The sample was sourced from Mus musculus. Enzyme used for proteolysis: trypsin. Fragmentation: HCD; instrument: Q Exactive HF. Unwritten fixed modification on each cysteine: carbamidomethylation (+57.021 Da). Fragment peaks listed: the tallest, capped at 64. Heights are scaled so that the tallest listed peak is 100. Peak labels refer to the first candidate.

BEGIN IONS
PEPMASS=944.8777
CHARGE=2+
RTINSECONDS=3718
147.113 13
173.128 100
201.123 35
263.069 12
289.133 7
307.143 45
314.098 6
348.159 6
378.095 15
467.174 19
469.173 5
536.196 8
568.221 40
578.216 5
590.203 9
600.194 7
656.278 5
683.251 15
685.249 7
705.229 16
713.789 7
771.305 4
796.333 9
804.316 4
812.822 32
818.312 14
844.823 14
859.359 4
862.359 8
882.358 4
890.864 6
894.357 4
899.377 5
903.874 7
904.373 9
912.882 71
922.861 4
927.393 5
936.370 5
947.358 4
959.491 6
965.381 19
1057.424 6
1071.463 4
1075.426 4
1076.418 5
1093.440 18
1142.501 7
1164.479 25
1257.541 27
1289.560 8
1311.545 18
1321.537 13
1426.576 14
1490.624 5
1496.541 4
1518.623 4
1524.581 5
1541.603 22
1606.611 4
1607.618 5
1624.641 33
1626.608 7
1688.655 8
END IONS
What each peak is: 147.113 is y1+, 173.128 is a2+, 201.123 is b2+, 263.069 is internal M[+15.9949]D, 289.133 is y2-H2O+, 307.143 is y2+, 348.159 is b3+, 378.095 is internal M[+15.9949]DD, 467.174 is y3+, 568.221 is y4+, 578.216 is b5+, 656.278 is y10++, 705.229 is y5+, 713.789 is y11++, 771.305 is y12++, 812.822 is y13-CH4SO++, 818.312 is y6+, 844.823 is y13++, 862.359 is y14-CH4SO++, 894.357 is y14++, 912.882 is p-CH4SO++, 936.370 is p-NH3++, 965.381 is y7+, 1075.426 is y8-H2O+, 1076.418 is y8-NH3+, 1093.440 is y8+, 1164.479 is y9+, 1257.541 is b11-CH4SO+, 1311.545 is y10+, 1321.537 is b11+, 1426.576 is y11+, 1518.623 is b13-CH4SO+, 1524.581 is y12-NH3+, 1541.603 is y12+, 1624.641 is y13-CH4SO+
Top hit: TVM[+15.9949]DDFAQFLDTCCK plus a sodium ion in place of a proton (+21.982 Da), site not determined
Chance of being right: 0.90
Other possibilities: none
Protein's organism: Mus musculus; Neutral mass: 1887.741 Da